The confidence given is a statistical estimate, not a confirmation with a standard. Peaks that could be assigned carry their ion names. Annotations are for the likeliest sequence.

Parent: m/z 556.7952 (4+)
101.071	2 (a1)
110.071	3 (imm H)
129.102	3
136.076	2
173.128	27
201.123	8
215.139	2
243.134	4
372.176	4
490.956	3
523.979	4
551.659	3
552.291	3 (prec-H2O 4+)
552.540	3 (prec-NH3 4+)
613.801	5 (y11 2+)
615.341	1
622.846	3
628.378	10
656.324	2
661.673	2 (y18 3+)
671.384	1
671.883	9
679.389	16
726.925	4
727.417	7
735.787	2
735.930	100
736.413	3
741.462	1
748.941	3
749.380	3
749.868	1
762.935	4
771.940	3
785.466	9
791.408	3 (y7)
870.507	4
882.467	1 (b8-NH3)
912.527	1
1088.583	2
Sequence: QIDLRVSSVPSNHGESIVMR, probability 60%; or something else, probability 40%
Probably mixed in: IEELPAAITR (2+, m/z 556.82): 243.134 b2; 372.176 b3; 628.378 y6; 741.462 y7; 870.507 y8

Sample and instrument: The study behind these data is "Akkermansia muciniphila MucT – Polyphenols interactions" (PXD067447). The analysed material came from Akkermansia muciniphila ATCC BAA-835. Conditions of this sample: strain: MucT (ATCC BAA-835); material: cells; medium: basal medium; treatment: vehicle control; time: 21 h. Proteins were cut into peptides with trypsin. Spectra were recorded on Orbitrap Exploris 480 using HCD fragmentation.